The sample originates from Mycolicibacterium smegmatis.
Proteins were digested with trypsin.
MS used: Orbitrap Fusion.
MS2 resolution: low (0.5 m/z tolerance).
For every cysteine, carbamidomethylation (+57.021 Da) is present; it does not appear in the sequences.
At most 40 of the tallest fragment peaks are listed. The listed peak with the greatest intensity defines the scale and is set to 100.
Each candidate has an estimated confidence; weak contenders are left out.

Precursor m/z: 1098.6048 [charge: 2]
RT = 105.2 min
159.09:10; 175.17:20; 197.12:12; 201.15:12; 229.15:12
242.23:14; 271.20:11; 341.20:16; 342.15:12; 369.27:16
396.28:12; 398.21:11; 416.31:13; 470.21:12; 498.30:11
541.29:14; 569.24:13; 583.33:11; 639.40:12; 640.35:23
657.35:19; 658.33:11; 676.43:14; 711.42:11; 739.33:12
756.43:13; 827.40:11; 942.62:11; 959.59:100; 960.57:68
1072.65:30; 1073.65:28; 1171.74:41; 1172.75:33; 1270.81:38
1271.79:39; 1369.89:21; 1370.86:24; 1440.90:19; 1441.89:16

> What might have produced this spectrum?
AAVEDNGVAVVVIPGEIFLQR
How sure: 99%
Alternative assignments: -

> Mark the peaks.
175.17 = y1, 242.23 = b3, 398.21 = y3-18, 416.31 = y3, 583.33 = b6-17, 639.40 = b7-18, 640.35 = b7-17, 657.35 = b7, 676.43 = y5, 739.33 = b8-17, 756.43 = b8, 827.40 = b9, 942.62 = y8-17, 959.59 = y8, 960.57 = y8+i, 1072.65 = y9, 1171.74 = y10, 1172.75 = y10+i, 1270.81 = y11, 1369.89 = y12, 1440.90 = y13, 1441.89 = y13+i

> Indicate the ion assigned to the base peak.
The peak at m/z 959.59 is assigned to y8, which represents the last 8 residues (PGEIFLQR), charge 1+.

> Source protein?
Pyruvate dehydrogenase [ubiquinone] (poxB, A0QZB5), residues 146 to 166.